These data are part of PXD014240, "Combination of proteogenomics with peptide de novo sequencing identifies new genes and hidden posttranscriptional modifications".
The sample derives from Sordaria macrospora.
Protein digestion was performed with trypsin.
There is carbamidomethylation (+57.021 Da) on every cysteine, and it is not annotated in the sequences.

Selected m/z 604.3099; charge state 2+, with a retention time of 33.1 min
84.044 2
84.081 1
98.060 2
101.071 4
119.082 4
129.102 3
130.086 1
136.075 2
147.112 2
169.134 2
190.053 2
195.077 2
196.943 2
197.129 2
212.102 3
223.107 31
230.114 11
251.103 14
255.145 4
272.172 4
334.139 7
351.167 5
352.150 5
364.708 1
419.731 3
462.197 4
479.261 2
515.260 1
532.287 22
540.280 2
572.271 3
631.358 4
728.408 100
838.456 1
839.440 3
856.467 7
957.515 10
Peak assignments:
y2: 272.17
y4: 532.29
y5: 631.36
y6: 728.41
y6^2: 364.71
y7: 856.47
y8: 957.52
y8^2: 479.26
b2: 251.10
b3: 352.15
y2-17: 255.15
y4-17: 515.26
y7-17: 839.44
b3-18: 334.14
b4-18: 462.20
a2: 223.11
internal PV-28: 169.13
internal PV: 197.13
internal TQ-18: 212.10
internal TQ: 230.11
Imm-Q-17: 84.04
Imm-Q: 101.07
Imm-Y: 136.08
Proposed sequence: SYTQPVPYPR, probability 0.99
Chemical formula: C56H82N14O16
Theoretical neutral mass: 1206.6033 Da
Mass error: +1.6 ppm
Protein: Uncharacterized protein (SMACR_09936, A0A8S8Z9M6)
Species: Sordaria macrospora